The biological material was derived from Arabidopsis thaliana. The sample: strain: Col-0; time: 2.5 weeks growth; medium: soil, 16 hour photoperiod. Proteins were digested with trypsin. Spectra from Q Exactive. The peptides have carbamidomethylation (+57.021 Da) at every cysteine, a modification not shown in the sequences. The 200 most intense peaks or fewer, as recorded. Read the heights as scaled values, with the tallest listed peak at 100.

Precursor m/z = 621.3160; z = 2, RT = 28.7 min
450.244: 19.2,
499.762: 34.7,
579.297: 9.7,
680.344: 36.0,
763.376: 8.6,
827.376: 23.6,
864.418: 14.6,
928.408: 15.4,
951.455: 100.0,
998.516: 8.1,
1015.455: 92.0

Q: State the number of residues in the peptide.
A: It has 10 residues.

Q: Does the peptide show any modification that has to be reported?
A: Yes; oxidation on M5.

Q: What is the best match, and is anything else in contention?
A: LLSTM(+15.99)TEQFR
Certainty: 0.99

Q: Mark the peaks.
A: 450.244 y3+, 579.297 y4+, 680.344 y5+, 827.376 y6+, 928.408 y7+, 1015.455 y8+, 763.376 y6-CH4SO+, 951.455 y8-CH4SO+